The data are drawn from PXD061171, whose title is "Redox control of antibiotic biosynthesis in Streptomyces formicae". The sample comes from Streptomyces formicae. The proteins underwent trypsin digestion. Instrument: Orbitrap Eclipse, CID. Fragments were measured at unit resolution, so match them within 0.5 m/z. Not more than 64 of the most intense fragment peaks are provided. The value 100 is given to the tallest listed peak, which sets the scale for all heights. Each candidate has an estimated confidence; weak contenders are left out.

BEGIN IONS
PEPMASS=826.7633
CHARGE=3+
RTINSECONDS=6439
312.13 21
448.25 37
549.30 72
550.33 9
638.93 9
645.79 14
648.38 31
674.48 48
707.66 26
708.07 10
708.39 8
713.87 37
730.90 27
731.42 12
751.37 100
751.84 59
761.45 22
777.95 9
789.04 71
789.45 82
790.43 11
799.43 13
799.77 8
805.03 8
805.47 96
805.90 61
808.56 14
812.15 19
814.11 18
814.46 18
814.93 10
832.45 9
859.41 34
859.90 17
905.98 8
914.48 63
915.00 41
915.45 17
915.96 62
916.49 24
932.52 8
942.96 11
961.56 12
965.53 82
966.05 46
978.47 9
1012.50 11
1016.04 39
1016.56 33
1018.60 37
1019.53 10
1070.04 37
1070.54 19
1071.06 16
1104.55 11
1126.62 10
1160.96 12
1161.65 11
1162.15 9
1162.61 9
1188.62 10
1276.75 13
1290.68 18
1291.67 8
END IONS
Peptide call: [TMTpro]-GWIEAADGWGLGEALVTC[Carbamidomethyl]LR, probability 99%
Formula: C105[13C]7H173N27[15N]2O32S | Precursor error: -0.7 ppm | Bond coverage: 11 of 19 | Source protein: Uroporphyrinogen-III synthase / response regulator (KY5_3114c, A0A291Q926) | Protein positions: 86-105 | Species: Streptomyces formicae | Observed mass: 2477.268 Da | Stretches of unproven order: G1-A6, D7-G8, C18-R20
Annotated peaks:
| m/z | ion |
|---|---|
| 448.25 | y3 |
| 549.30 | y4 |
| 648.38 | y5 |
| 761.45 | y6 |
| 832.45 | y7 |
| 961.56 | y8 |
| 1018.60 | y9 |
| 1188.62 | y11 |
| 932.52 | b6 |
| 1104.55 | b8 |
| 1290.68 | b9 |
| 674.48 | b10(2+) |
| 730.90 | b11(2+) |
| 859.41 | b14(2+) |
| 915.96 | b15(2+) |
| 965.53 | b16(2+) |
| 1016.04 | b17(2+) |
| 814.46 | y7-H2O |
| 914.48 | b6-H2O |
| 550.33 | y4+i |
| 1019.53 | y9+i |
| 1291.67 | b9+i |